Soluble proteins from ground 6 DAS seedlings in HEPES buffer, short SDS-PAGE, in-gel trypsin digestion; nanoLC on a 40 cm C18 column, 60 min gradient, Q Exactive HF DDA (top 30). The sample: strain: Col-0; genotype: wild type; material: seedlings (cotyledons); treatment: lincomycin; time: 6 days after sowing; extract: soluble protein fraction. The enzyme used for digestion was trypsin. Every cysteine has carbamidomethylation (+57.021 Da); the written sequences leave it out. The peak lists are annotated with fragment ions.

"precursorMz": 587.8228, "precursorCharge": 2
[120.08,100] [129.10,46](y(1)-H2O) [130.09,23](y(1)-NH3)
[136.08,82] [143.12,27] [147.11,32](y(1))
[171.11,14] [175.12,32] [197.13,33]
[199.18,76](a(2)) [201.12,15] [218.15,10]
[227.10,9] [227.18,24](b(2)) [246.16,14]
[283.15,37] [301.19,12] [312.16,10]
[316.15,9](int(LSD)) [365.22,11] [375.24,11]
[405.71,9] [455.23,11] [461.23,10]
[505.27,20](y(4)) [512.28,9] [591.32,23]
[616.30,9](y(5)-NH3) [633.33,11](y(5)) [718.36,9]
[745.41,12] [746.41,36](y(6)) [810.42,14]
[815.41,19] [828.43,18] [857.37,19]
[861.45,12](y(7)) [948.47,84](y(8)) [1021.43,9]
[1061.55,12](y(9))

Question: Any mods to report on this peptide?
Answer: No.

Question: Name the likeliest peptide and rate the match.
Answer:
1) LLSDIQTQEK (prob. 0.99)

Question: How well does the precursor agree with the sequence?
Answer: Error in ppm: +5.9 (calculated m/z 587.8193).

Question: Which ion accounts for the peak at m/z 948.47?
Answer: Ion y(8) is the peak at m/z 948.47: the last 8 residues (SDIQTQEK), charge 1+.

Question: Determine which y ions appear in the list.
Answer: y1, y4, y5, y6, y7, y8 and y9.